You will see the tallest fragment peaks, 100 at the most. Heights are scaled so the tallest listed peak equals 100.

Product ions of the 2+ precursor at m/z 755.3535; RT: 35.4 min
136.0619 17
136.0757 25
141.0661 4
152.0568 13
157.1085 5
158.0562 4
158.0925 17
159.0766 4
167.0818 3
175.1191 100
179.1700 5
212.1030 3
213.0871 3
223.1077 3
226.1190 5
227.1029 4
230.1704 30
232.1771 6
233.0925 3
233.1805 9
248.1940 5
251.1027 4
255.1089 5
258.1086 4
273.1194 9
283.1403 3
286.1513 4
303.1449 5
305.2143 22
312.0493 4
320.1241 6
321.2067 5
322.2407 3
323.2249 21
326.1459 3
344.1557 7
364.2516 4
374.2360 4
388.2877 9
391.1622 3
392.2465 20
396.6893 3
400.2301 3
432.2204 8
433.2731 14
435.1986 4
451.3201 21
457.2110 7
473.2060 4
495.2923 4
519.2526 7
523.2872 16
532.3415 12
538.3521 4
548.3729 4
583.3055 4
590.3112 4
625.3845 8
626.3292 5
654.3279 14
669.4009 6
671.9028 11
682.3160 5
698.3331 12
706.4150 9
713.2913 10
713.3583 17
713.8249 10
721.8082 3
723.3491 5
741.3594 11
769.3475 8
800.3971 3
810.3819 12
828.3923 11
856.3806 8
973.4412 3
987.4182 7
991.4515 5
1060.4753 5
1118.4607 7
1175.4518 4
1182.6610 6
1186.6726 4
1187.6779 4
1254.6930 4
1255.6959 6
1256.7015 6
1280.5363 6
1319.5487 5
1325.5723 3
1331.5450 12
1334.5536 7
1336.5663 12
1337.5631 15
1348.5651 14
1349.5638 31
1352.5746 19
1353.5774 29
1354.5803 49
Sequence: [TMTpro]-SMMSSYSAADR [almost certain]
Molecular formula: C55[13C]7H101N15[15N]2O22S2
Mass error: +0.0 ppm
Bond coverage: 8 of 10
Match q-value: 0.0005
Protein's organism: Mus musculus
Ion assignments: y1 175.1191; imm(Y) 136.0757; tag ion 305.2143; b1 392.2465; y1-17 158.0925; b2 523.2872; b3 654.3279; b5-18 810.3819; b4 741.3594; b5 828.3923; y2-17 273.1194; y4 432.2204; y7 769.3475; y8 856.3806; y9 987.4182; y3-17 344.1557; y5 519.2526; y10 1118.4607; b7-18 1060.4753; y6 682.3160; a3 626.3292; b6 991.4515; b4-18 723.3491; y1-18 157.1085; a2 495.2923; a1 364.2516; int AAD 258.1086; b6-18 973.4412; a5 800.3971

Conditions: In terms of species, the sample is from Mus musculus. Recorded for this sample: run type: fraction series; material: leukemia cells from xenograft; health: CRLF2-rearranged Ph-like B-cell acute lymphoblastic leukemia; treatment: ruxolitinib in vivo; extract: TiO2 phosphopeptide enrichment; mixed channels: ruxolitinib 0, 3, 7, 28, 56 days in two xenograft models; fraction: 15. Peptides were produced with trypsin as the protease. Fragmentation: HCD; instrument: Q Exactive HF.